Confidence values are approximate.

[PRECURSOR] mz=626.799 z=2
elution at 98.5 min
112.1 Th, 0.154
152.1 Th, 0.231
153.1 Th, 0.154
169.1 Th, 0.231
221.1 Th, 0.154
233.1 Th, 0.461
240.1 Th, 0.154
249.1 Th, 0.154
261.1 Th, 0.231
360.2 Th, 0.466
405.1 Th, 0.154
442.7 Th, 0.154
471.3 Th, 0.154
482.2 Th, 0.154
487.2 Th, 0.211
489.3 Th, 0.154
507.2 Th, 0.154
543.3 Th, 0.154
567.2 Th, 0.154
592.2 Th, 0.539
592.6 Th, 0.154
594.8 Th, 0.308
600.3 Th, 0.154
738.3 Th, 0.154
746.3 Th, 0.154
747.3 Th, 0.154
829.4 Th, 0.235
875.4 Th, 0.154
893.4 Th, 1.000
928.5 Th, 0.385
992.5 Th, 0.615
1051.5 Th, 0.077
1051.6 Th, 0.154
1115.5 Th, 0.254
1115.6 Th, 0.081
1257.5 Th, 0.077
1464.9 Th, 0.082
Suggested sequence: MELDEKM[+15.9949]NVK, probability 0.90
Modifications: oxidation on M7
Monoisotopic mass: 1251.5839 Da
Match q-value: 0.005
Neutral mass: 1251.583 Da
Residues the ladder does not order: M1-E2, L3-K6, N8-K10
Marked peaks: {"360.2": "y3", "507.2": "y4", "992.5": "y8", "261.1": "b2", "746.3": "b6", "893.4": "b7", "747.3": "y6-NH3", "471.3": "b4-H2O", "600.3": "b5-H2O", "875.4": "b7-H2O", "233.1": "a2", "489.3": "b4 or y4-H2O"}

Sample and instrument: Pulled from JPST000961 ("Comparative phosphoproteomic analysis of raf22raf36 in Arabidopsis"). Organism(s): Arabidopsis thaliana. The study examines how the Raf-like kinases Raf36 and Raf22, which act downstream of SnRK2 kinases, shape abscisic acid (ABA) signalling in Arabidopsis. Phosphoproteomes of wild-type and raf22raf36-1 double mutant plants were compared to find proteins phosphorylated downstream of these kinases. Protease used: trypsin. The experiment used TripleTOF 5600 as its mass spectrometer. Fragment m/z values are accurate only to about 0.5.